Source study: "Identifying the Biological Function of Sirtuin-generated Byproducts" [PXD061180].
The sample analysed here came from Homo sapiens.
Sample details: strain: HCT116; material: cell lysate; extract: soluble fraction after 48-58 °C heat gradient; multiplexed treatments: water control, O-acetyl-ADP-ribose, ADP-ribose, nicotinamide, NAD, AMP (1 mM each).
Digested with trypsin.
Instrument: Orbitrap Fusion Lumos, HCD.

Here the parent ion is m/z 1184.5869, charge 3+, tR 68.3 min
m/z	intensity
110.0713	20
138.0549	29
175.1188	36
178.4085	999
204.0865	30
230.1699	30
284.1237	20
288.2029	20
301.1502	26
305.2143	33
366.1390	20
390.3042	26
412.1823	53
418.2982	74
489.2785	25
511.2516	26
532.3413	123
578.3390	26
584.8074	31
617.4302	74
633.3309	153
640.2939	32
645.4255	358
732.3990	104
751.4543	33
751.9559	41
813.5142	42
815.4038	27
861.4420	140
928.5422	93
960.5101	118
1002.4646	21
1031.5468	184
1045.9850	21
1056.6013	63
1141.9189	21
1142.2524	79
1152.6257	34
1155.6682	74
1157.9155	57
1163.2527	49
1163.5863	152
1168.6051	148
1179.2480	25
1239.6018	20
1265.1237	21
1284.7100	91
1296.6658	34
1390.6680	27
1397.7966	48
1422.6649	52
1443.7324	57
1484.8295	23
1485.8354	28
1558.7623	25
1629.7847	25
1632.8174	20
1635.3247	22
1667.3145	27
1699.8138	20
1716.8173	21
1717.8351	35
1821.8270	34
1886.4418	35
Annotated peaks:
- y1, 175.1188
- y4, 489.2785
- y6, 633.3309
- y7, 732.3990
- y8, 861.4420
- y9, 960.5101
- y10, 1031.5468
- y11, 1168.6051
- y11²⁺, 584.8074
- y12, 1296.6658
- y13, 1443.7324
- y14, 1558.7623
- y15, 1629.7847
- y15²⁺, 815.4038
- y16, 1716.8173
- b1, 418.2982
- b2, 532.3413
- b3, 645.4255
- b5, 813.5142
- b6, 928.5422
- b7, 1056.6013
- b8, 1155.6682
- b9, 1284.7100
- b10, 1397.7966
- b11, 1484.8295
- y16-NH3, 1699.8138
- a1, 390.3042
- a3, 617.4302
- p-CH4SO³⁺, 1163.2527
- internal PAD, 284.1237
- internal PADQ, 412.1823
- internal PADQV, 511.2516
- internal PADQVE, 640.2939
- imm H, 110.0713
- intact tag, 305.2143
- p-CH4SO³⁺ 13C, 1163.5863
- b11 13C, 1485.8354
- y16 13C, 1717.8351
Leading candidate: (+304.21)-LNIPADQVELSM(+15.99)GM(+15.99)SADFQHAVEVGSTNVR (0.99)
Modifications: a TMTpro tag on the N-terminus, oxidation on M12 and oxidation on M14 | Molecular formula: C144[13C]7H244N40[15N]2O52S2 | Theoretical neutral mass: 3550.7357 Da | Backbone bonds with an ion: 23 of 29 | Protein: Pyridoxal phosphate homeostasis protein (PLPBP, O94903) | Protein's organism: Homo sapiens | Order not fixed by the main ion series: P4-A5, M12-M14, G25-S26, T27-V29